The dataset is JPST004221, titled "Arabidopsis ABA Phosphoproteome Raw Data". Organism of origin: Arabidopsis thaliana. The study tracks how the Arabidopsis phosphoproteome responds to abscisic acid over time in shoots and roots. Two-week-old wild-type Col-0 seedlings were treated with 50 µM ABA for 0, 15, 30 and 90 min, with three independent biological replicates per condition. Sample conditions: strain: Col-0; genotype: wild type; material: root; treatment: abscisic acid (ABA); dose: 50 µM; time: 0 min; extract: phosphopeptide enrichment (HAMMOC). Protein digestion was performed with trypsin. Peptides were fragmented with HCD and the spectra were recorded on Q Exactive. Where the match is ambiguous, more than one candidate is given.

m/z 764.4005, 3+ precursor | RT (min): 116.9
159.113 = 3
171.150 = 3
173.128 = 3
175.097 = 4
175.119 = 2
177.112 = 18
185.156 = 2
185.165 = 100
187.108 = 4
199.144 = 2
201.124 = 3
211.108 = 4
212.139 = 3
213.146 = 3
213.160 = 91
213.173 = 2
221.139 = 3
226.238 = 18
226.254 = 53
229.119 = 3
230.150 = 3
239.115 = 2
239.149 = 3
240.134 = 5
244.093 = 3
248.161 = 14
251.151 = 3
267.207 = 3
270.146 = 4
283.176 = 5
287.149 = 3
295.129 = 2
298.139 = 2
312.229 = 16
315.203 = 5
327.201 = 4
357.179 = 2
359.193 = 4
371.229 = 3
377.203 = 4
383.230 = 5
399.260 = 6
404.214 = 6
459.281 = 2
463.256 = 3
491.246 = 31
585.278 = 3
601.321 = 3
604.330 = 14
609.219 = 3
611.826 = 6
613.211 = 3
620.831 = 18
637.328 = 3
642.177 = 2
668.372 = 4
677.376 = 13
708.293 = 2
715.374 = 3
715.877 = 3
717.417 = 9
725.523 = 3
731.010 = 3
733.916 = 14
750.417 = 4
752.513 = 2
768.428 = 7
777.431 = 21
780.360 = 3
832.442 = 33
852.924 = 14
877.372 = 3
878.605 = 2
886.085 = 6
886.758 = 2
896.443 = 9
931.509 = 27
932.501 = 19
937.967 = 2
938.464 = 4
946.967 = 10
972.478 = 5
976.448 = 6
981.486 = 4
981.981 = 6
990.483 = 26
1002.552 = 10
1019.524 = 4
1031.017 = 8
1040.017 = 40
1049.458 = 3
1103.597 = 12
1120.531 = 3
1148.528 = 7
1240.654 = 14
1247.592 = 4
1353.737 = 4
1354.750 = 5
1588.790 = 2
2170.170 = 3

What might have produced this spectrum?
LVVSTSC(+47.98)SLLHTAVDLINETK (good, 90%)

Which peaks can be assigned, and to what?
internal VS-CO 159.113
internal VV-CO 171.150
internal SL-CO 173.128
a2 185.165
internal VS 187.108
internal VV 199.144
internal SL 201.124
b2 213.160
internal DL 229.119
y2-H2O 230.150
internal HT 239.115
internal NE 244.093
y2 248.161
internal LH 251.151
b3 312.229
internal INE 357.179
y3-H2O 359.193
y3 377.203
b4 399.260
y4 491.246
y5 604.330
y11-H2O^2 611.826
y11^2 620.831
y12-H2O^2 668.372
y12^2 677.376
y6 717.417
y13^2 733.916
y14-H2O^2 768.428
y14^2 777.431
y7 832.442
y15^2 852.924
y16^2 896.443
y8 931.509
y17-H2O^2 937.967
y17-H2O^2 13C 938.464
y17^2 946.967
y18-H2O^2 981.486
y18-H2O^2 13C 981.981
y18^2 990.483
y9 1002.552
y19-H2O^2 1031.017
y19^2 1040.017
y10 1103.597
y11 1240.654
y12 1353.737
y12 13C 1354.750

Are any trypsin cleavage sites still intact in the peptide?
None.

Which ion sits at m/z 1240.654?
The peak at m/z 1240.654 is the ion y11, which here means the last 11 residues (HTAVDLINETK), charge 1+.